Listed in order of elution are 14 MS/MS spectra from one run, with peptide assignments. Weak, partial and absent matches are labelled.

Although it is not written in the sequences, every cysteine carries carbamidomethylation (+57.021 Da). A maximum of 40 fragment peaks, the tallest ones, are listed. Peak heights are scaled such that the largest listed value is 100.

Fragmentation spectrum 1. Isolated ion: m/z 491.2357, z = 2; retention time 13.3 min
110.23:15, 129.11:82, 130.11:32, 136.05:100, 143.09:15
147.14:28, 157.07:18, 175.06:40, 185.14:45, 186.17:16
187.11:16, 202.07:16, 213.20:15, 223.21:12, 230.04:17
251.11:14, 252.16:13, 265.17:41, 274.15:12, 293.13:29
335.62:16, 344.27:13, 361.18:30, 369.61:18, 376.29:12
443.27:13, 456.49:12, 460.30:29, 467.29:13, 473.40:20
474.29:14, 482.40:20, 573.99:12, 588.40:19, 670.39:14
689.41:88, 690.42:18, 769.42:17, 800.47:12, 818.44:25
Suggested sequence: YETQVGER
Certainty: 0.99
Next best: none found
Modifications: none
Protein: Multidrug resistance-like ATP-binding protein MdlA (mdlA, P57551)
Precursor neutral mass: 980.457 Da
Annotated peaks:
m/z 157.07: y1-H2O
m/z 175.06: y1
m/z 265.17: a2
m/z 293.13: b2
m/z 361.18: y3
m/z 443.27: y4-NH3
m/z 460.30: y4
m/z 482.40: prec-H2O++
m/z 588.40: y5
m/z 689.41: y6
m/z 690.42: y6 isotope
m/z 800.47: y7-H2O
m/z 818.44: y7

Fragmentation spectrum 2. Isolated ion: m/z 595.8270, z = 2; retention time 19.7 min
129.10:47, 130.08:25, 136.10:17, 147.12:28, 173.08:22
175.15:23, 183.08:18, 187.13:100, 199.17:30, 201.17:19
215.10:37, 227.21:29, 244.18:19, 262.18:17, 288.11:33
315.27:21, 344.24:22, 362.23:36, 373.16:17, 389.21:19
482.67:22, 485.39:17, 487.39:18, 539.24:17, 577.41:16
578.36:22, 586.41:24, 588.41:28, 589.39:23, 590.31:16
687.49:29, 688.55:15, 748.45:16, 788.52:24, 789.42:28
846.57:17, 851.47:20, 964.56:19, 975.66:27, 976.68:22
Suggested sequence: LLLMESDKNK
Certainty: 0.99
Next best: none found
Modifications: none
Protein: Transcription termination/antitermination protein NusA (nusA, P57459)
Precursor neutral mass: 1189.639 Da
Annotated peaks:
m/z 129.10: y1-H2O
m/z 147.12: y1
m/z 199.17: a2
m/z 227.21: b2
m/z 244.18: y2-NH3
m/z 389.21: y3
m/z 487.39: y4-NH3
m/z 539.24: y9++
m/z 687.49: b6
m/z 688.55: b6 isotope
m/z 851.47: y7
m/z 964.56: y8

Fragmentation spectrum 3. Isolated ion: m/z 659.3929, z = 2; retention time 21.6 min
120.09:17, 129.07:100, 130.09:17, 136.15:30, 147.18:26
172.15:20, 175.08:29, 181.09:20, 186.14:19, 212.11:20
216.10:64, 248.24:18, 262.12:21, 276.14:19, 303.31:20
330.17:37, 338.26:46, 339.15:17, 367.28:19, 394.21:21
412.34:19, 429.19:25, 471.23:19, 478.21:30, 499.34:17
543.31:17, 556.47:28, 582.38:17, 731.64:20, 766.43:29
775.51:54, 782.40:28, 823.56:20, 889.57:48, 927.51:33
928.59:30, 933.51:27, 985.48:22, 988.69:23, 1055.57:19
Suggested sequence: KTEDIPIVFKK
Certainty: 0.60
Next best: none found
Precursor neutral mass: 1316.771 Da
Annotated peaks:
m/z 120.09: immonium F
m/z 129.07: y1-H2O
m/z 147.18: y1
m/z 212.11: b2-H2O
m/z 731.64: y6

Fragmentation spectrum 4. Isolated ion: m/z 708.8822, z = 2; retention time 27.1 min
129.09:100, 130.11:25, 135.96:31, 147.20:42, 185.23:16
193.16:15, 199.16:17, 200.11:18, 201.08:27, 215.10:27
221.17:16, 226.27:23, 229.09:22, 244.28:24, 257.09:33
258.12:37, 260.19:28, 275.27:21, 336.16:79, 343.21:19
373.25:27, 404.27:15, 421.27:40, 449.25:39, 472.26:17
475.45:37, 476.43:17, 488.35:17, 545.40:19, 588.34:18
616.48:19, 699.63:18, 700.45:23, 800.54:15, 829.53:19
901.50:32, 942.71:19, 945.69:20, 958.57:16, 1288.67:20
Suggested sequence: KTLEDAGAEIEIK
Certainty: 0.90
Next best: none found
Modifications: none
Protein: Large ribosomal subunit protein bL12 (rplL, P41188)
Precursor neutral mass: 1415.750 Da
Annotated peaks:
m/z 129.09: y1-H2O
m/z 147.20: y1
m/z 260.19: y2
m/z 343.21: b3
m/z 472.26: b4
m/z 945.69: y9
m/z 1288.67: y12

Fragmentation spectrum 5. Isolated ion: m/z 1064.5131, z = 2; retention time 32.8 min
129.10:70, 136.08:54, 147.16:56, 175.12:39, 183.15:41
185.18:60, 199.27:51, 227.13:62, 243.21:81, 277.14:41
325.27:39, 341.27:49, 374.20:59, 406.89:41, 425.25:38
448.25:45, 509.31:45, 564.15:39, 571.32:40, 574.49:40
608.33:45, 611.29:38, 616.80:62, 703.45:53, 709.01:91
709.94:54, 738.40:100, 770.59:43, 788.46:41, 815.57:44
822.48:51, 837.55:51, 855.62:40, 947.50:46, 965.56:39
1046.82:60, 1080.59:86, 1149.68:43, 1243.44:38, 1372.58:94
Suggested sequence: LLNQTSVEYDQVNDSQFK
Certainty: 0.99
Next best: none found
Modifications: none
Protein: Flagellar M-ring protein (fliF, P57175)
Precursor neutral mass: 2127.012 Da
Annotated peaks:
m/z 129.10: y1-H2O
m/z 136.08: immonium Y
m/z 147.16: y1
m/z 199.27: a2
m/z 227.13: b2
m/z 341.27: b3
m/z 509.31: y4
m/z 738.40: y6
m/z 837.55: y7
m/z 965.56: y8
m/z 1080.59: y9
m/z 1243.44: y10
m/z 1372.58: y11

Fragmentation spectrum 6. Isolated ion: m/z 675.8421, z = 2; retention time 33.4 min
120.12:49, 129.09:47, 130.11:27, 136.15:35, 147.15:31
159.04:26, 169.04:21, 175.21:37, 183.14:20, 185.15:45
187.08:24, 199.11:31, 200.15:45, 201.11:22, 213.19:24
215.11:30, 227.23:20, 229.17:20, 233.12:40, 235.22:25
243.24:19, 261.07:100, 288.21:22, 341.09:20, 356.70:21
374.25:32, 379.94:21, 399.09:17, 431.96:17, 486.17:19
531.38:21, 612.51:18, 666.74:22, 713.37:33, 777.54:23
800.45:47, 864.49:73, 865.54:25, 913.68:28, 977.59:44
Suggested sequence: MEILSGAEM(+15.99)VVR
Certainty: 0.90
Next best: none found
Modifications: oxidation on M9
Protein: Acetolactate synthase large subunit (ilvI, P57321)
Precursor neutral mass: 1349.670 Da
Annotated peaks:
m/z 175.21: y1
m/z 233.12: a2
m/z 243.24: b2-H2O
m/z 261.07: b2
m/z 374.25: b3
m/z 666.74: prec-H2O++
m/z 777.54: y7
m/z 864.49: y8
m/z 865.54: y8 isotope
m/z 977.59: y9

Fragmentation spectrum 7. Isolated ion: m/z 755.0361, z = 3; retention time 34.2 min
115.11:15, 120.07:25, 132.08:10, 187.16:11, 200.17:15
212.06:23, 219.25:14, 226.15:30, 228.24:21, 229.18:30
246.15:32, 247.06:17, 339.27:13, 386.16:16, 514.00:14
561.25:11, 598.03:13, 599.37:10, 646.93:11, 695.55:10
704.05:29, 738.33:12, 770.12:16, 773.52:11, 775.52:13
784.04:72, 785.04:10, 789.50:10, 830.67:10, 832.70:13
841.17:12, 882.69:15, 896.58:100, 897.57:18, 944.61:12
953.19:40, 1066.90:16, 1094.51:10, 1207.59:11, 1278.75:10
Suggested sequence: VFSNENHEHIAQCPQLLNI
Certainty: 0.99
Next best: none found
Modifications: only the fixed ones
Protein: Large ribosomal subunit protein uL13 (rplM, P57471)
Precursor neutral mass: 2262.086 Da
Annotated peaks:
m/z 120.07: immonium F
m/z 132.08: y1
m/z 219.25: a2
m/z 229.18: b2-H2O or y2-NH3
m/z 246.15: y2
m/z 598.03: b15+++
m/z 704.05: b12++
m/z 784.04: b13++
m/z 832.70: b14++
m/z 896.58: b15++
m/z 953.19: b16++
m/z 1066.90: b18++
m/z 1094.51: b9
m/z 1207.59: b10
m/z 1278.75: b11

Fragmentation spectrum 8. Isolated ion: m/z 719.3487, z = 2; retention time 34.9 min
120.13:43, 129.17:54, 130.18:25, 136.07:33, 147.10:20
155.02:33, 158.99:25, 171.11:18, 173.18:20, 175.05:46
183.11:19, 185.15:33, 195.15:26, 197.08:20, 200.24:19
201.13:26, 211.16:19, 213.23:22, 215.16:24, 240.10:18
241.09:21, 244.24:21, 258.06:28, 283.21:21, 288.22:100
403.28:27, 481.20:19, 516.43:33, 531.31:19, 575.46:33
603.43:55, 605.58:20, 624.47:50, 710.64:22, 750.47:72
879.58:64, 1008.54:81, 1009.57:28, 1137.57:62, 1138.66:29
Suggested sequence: ATQEEEFSLDLR
Certainty: 0.99
Next best: none found
Modifications: none
Protein: RNA polymerase-binding transcription factor DksA (dksA, P57294)
Precursor neutral mass: 1436.683 Da
Annotated peaks:
m/z 120.13: immonium F
m/z 173.18: b2
m/z 175.05: y1
m/z 283.21: b3-H2O
m/z 288.22: y2
m/z 403.28: y3
m/z 516.43: y4
m/z 531.31: a5
m/z 603.43: y5
m/z 710.64: prec-H2O++
m/z 750.47: y6
m/z 879.58: y7
m/z 1008.54: y8
m/z 1009.57: y8 isotope
m/z 1137.57: y9
m/z 1138.66: y9 isotope

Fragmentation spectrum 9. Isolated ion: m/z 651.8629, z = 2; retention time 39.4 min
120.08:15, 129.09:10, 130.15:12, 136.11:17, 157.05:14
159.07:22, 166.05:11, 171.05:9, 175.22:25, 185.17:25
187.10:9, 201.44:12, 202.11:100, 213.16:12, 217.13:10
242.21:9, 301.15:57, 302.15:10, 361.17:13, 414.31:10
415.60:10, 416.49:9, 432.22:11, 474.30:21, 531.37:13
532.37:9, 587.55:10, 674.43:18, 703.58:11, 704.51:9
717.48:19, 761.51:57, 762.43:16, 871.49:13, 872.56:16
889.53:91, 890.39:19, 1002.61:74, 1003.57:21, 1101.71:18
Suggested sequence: SNVLQSSILWR
Certainty: 0.99
Next best: none found
Modifications: none
Protein: 3-isopropylmalate dehydrogenase (leuB, P56933)
Precursor neutral mass: 1301.711 Da
Annotated peaks:
m/z 157.05: y1-H2O
m/z 159.07: immonium W
m/z 175.22: y1
m/z 185.17: b2-NH3
m/z 202.11: b2
m/z 301.15: b3
m/z 361.17: y2
m/z 414.31: b4
m/z 474.30: y3
m/z 587.55: y4
m/z 674.43: y5
m/z 761.51: y6
m/z 762.43: y6 isotope
m/z 871.49: y7-H2O
m/z 889.53: y7
m/z 890.39: y7 isotope
m/z 1002.61: y8
m/z 1003.57: y8 isotope
m/z 1101.71: y9

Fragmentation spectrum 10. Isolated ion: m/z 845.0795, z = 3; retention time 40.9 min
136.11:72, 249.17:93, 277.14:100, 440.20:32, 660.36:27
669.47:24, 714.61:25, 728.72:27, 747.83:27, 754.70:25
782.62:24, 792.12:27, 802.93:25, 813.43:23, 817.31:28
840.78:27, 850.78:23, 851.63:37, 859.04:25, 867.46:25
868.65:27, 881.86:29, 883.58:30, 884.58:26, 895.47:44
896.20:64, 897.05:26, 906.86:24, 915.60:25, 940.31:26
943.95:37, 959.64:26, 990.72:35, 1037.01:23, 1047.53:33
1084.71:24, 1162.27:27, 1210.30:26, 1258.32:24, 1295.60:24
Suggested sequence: IYYITADSYSSANNSPHLELFK
Certainty: 0.90
Next best: none found
Modifications: none
Protein: Chaperone protein HtpG (htpG, P57555)
Precursor neutral mass: 2532.217 Da
Annotated peaks:
m/z 136.11: immonium Y
m/z 249.17: a2
m/z 277.14: b2
m/z 440.20: b3
m/z 782.62: b14++
m/z 883.58: y7
m/z 940.31: y17++
m/z 990.72: b18-H2O++ or y18++
m/z 1047.53: y19++
m/z 1084.71: y9

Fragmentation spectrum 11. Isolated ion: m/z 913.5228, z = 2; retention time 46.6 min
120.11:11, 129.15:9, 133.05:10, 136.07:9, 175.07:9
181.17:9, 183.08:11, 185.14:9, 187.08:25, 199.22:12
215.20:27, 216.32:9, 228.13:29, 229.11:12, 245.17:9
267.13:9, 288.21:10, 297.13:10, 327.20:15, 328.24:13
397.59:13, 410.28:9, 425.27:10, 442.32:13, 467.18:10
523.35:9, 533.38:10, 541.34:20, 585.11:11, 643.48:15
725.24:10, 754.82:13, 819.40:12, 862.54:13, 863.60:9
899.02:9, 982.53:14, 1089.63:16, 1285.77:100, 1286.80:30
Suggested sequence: TILNVPVNITVELGTSR
Certainty: 0.99
Next best: none found
Modifications: none
Protein: Flagellar motor switch protein FliN (fliN, P57183)
Precursor neutral mass: 1825.031 Da
Annotated peaks:
m/z 175.07: y1
m/z 187.08: a2
m/z 215.20: b2
m/z 245.17: y2-NH3
m/z 328.24: b3
m/z 425.27: b4-NH3
m/z 442.32: b4
m/z 523.35: b5-H2O
m/z 533.38: y5
m/z 541.34: b5
m/z 643.48: y12++
m/z 862.54: y8
m/z 863.60: y8 isotope
m/z 1089.63: y10
m/z 1285.77: y12
m/z 1286.80: y12 isotope

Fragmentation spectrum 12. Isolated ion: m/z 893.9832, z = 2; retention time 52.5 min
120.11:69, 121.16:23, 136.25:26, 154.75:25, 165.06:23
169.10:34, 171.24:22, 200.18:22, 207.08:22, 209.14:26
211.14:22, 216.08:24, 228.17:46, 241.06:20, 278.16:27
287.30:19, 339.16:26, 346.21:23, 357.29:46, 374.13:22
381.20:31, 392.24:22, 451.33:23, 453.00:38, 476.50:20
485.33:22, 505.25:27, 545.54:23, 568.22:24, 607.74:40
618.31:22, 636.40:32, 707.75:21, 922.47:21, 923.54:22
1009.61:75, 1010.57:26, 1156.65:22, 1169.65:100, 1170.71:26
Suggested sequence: LNYNLPLENIEDVLK
Certainty: 0.60
Next best: none found
Precursor neutral mass: 1785.952 Da
Annotated peaks:
m/z 136.25: immonium Y
m/z 200.18: a2
m/z 211.14: b2-NH3
m/z 228.17: b2
m/z 374.13: b3-NH3
m/z 505.25: b4
m/z 618.31: b5
m/z 1156.65: a10
m/z 1169.65: y10
m/z 1170.71: y10 isotope

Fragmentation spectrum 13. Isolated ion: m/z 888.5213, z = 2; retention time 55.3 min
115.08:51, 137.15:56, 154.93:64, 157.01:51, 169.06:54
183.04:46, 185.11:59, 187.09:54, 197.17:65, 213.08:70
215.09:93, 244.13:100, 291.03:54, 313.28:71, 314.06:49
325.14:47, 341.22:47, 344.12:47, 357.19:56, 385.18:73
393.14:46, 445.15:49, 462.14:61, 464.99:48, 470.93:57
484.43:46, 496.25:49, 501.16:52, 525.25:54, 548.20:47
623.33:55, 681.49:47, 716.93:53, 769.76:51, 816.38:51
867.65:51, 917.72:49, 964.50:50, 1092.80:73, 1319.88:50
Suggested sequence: LTLETTLSTIIDSLKK
Certainty: 0.90
Next best: none found
Modifications: none
Protein: DNA-binding protein HU (hup, P57144)
Precursor neutral mass: 1775.028 Da
Annotated peaks:
m/z 187.09: a2
m/z 197.17: b2-H2O
m/z 215.09: b2
m/z 816.38: y7
m/z 917.72: y8
m/z 1319.88: y12

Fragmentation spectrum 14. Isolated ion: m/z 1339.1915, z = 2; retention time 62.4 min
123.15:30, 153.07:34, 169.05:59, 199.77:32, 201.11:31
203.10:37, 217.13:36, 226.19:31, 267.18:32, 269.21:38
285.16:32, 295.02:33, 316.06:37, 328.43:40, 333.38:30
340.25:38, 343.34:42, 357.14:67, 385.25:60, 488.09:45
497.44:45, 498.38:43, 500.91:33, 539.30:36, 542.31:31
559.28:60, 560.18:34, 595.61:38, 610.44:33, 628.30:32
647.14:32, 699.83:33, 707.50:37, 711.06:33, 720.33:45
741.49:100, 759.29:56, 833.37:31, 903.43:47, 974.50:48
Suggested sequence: AMLQDISILTGGSVISEELAMELEK
Certainty: 0.90
Next best: none found
Modifications: none
Protein: Chaperonin GroEL (groEL, P25750)
Precursor neutral mass: 2676.368 Da
Annotated peaks:
m/z 203.10: b2
m/z 316.06: b3
m/z 559.28: b5
m/z 720.33: y6
m/z 759.29: b7
m/z 833.37: y7
m/z 903.43: y17++

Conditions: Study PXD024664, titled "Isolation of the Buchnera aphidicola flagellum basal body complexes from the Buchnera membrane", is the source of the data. Sample from Buchnera aphidicola str. APS (Acyrthosiphon pisum). The sample: strain: APS (symbiont of Acyrthosiphon pisum); material: Buchnera cells isolated from pea aphids; host: Acyrthosiphon pisum line LSR1, 4th instar. The peptides come from proteins digested with trypsin. The measurements were made on Orbitrap Fusion. Expect fragment mass errors of up to 0.5 m/z.